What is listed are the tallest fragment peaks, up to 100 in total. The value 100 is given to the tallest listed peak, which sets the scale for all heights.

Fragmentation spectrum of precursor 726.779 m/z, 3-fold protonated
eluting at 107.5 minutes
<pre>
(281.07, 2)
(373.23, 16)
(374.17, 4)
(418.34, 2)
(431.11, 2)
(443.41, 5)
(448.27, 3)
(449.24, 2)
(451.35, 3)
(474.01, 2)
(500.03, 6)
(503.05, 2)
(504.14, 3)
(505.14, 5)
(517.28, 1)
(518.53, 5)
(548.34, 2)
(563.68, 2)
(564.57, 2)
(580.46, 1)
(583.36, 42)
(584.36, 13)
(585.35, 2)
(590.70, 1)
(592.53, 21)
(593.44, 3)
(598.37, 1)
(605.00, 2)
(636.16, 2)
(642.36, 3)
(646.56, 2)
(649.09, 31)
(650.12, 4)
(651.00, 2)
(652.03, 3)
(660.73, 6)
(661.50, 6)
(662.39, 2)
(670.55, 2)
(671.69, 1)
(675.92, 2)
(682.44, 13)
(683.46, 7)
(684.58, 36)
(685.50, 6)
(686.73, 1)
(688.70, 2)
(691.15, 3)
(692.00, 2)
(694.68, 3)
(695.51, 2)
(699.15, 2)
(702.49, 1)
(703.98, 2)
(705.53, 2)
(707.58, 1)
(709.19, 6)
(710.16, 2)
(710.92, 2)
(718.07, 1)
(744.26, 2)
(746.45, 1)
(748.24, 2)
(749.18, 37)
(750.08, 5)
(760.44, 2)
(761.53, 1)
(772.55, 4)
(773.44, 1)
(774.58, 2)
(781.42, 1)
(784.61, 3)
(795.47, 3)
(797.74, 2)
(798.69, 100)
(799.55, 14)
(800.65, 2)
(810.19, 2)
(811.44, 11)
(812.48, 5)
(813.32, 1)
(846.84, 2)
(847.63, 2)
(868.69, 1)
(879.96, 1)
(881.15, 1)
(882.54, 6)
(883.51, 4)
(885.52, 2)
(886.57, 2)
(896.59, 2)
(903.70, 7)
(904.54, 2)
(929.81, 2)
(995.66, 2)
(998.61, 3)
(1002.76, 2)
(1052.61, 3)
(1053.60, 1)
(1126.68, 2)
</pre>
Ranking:
#1 (+304.21)-LSPAVLLQGLAEVPIPTR (0.99)
Elemental formula: C94[13C]7H173N23[15N]2O27
Theoretical neutral mass: 2177.3108 Da
Explained intensity: 64%
Bond coverage: 10 of 17
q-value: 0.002
Source protein: Sodium-driven chloride bicarbonate exchanger (SLC4A10, Q6U841)
Organism: Homo sapiens
Order not fixed by the main ion series: L1-V5, P14-I15, P16-R18
Annotated peaks:
b13++: 798.69
y5: 583.36
b12++: 749.18
b11++: 684.58
b10++: 649.09
b9++: 592.53
y3: 373.23
y6: 682.44
y7: 811.44
b15++: 903.70
y6 isotope: 683.46
y8: 882.54
y7 isotope: 812.48
y8 isotope: 883.51
b5: 772.55
y3 isotope: 374.17
y10: 1052.61
b7: 998.61
b6: 885.52
y13++: 703.98
b6 isotope: 886.57
b5 isotope: 773.44
y10 isotope: 1053.60

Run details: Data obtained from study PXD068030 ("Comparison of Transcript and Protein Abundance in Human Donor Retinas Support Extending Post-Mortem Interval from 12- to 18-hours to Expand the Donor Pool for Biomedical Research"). The sample was taken from Homo sapiens. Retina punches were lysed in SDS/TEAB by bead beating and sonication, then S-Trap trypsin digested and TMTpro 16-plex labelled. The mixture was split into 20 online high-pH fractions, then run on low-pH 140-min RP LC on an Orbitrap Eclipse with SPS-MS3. Experimental condition: material: retina (macular punch inferior to fovea); mixed in multiplex: post-mortem interval 12 h and 18 h, 7 donors; fraction: high pH fraction 35% acetonitrile. Proteolytic enzyme: trypsin. The instrument was Orbitrap Eclipse, and the fragmentation method was CID. The fragment scans are low resolution (about ±0.5 m/z).